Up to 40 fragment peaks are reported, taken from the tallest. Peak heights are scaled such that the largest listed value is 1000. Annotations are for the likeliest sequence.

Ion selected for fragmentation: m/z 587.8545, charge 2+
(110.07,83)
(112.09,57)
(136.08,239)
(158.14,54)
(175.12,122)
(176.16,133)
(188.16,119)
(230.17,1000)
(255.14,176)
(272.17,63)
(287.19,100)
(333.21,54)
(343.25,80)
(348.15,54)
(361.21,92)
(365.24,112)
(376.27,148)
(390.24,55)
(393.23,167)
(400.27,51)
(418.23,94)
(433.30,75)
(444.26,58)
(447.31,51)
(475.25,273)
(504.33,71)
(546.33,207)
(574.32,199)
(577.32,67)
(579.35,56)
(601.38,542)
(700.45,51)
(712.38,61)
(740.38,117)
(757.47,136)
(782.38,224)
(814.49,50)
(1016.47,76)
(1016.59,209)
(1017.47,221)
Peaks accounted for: y1 = 376.27, y2 = 447.31, y3 = 504.33, y4 = 601.38, y5 = 700.45, y6 = 814.49, b1 = 361.21, b2 = 475.25, b3 = 574.32, a1 = 333.21, a3 = 546.33, cleaved tag = 230.17
Proposed sequence: [TMT6plex]-MNVPGAK[TMT6plex]
Confidence in the match: firm, 99%
PTMs: a TMT 6/10/11-plex tag on the N-terminus and a TMT 6/10/11-plex tag on K7; Elemental formula: C46[13C]8H93N11[15N]2O13S; Matched intensity: 47%; Backbone bonds with an ion: 6 of 6; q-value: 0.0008; Protein: WD repeat-containing protein 46 (NEMVEDRAFT_v1g118309, A7SH87); Residues: 367-373; Precursor neutral mass: 1173.694 Da; Stretches of unproven order: none

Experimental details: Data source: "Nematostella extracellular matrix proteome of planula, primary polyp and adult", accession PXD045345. The sample was obtained from Nematostella vectensis. Recorded for this sample: material: decellularized mesoglea (extracellular matrix). Enzymatic digestion was performed using trypsin. Tandem mass spectra were obtained on Q Exactive.